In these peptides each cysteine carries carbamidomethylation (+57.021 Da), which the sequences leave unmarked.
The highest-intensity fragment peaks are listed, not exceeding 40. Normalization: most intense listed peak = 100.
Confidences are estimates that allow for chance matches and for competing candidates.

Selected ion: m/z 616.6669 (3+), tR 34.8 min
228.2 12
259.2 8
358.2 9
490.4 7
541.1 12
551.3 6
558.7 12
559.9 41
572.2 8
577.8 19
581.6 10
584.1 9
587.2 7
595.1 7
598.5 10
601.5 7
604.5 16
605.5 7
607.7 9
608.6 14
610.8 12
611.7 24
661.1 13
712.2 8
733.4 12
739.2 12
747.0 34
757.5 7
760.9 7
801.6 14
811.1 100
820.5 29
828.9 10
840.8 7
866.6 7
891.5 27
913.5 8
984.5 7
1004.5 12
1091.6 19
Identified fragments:
b2 228.2
y2-NH3 259.2
y4 490.4
y15(3+) 541.1
b11(2+) or b16(3+) 558.7
y16(3+) 584.1
y12(2+) 661.1
y6 733.4
y14(2+) 747.0
b7 757.5
y15(2+) 811.1
y7 820.5
y8 891.5
y9 1004.5
y10 1091.6
Ranking:
  VQKGDTKSLASDQTLTR, confident
Chemical formula: C76H134N24O29; Theoretical neutral mass: 1846.9749 Da; Precursor error: +2.2 ppm; Matched intensity: 52%; Bond coverage: 10 of 16; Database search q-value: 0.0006; From protein: Pleckstrin homology domain-containing family A member 7 isoform X1 (PLEKHA7, A0A6J0UKF7); Protein's organism: Pogona vitticeps; Precursor neutral mass: 1846.979 Da; Residues whose order the peaks leave open: G4-D5, T6-K7, D12-Q13, T14-R17

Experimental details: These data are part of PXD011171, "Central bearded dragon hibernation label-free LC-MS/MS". organism=Pogona vitticeps. Enzymatic digestion was performed using trypsin. The peptides were measured on Orbitrap Fusion Lumos. Fragment masses are of low resolution, good to about 0.5 m/z.